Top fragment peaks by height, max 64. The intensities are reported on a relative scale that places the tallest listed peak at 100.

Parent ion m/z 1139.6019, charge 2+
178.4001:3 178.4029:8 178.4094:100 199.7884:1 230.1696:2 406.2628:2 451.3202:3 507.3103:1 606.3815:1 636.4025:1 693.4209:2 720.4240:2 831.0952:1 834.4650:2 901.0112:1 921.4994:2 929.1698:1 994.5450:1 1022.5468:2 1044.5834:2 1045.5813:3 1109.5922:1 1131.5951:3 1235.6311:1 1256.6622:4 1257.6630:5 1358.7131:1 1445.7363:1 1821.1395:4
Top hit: [TMTpro]-TTVNNSTPDFGFGGQK[TMTpro] (prob. 0.99)
Mods: a TMTpro tag on the N-terminus and a TMTpro tag on K16; Calculated monoisotopic mass: 2277.1887 Da; Error: +0.3 ppm; Bond coverage: 11 of 15; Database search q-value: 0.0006; Measured neutral mass: 2277.189 Da
Peak assignments: b1 = 406.2628 | y1 = 451.3202 | b2 = 507.3103 | b3 = 606.3815 | y3 = 636.4025 | y4 = 693.4209 | b4 = 720.4240 | b5 = 834.4650 | b6 = 921.4994 | a7 = 994.5450 | b7 = 1022.5468 | y7 = 1044.5834 | y7 iso1 = 1045.5813 | y9 = 1256.6622 | y9 iso1 = 1257.6630

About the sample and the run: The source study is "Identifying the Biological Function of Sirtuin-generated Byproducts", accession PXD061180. This one is from Homo sapiens. Sample details: strain: HCT116; material: cell lysate; extract: soluble fraction after 48-58 °C heat gradient; multiplexed treatments: water control, O-acetyl-ADP-ribose, ADP-ribose, nicotinamide, NAD, AMP (1 mM each). Protease used: trypsin. MS instrument: Orbitrap Fusion Lumos | fragmentation: HCD.